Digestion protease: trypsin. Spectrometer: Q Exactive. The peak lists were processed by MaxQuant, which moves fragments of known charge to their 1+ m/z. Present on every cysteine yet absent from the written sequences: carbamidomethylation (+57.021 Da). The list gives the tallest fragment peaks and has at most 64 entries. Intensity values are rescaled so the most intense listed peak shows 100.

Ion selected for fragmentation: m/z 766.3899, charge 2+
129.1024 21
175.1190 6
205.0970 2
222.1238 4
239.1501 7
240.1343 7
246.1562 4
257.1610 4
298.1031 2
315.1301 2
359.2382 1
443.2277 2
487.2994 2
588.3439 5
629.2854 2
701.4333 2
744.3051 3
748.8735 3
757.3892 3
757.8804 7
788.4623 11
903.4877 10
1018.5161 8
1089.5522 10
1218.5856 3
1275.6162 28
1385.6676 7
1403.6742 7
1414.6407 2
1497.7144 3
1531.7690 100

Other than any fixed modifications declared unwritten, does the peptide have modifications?
None.

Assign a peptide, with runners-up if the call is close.
KQGEADDSLTQIAR
Estimated probability: 99%
Competing matches: none close

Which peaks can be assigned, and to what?
y1 at 175.1190, y2 at 246.1562, y3 at 359.2382, y4 at 487.2994, y5 at 588.3439, y6 at 701.4333, y7 at 788.4623, y8 at 903.4877, y9 at 1018.5161, y10 at 1089.5522, y11 at 1218.5856, y12 at 1275.6162, y13 at 1403.6742, b2 at 257.1610, b4 at 443.2277, b6 at 629.2854, b7 at 744.3051, y13-H2O at 1385.6676, b2-H2O at 239.1501, b2-NH3 at 240.1343, prec-H2O(2+) at 757.3892, prec-NH3(2+) at 757.8804, prec at 1531.7690, internal QGE at 315.1301

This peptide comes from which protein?
40S ribosomal protein S21 (NEMVEDRAFT_v1g109201, A7S8Q0), residues 60 to 73.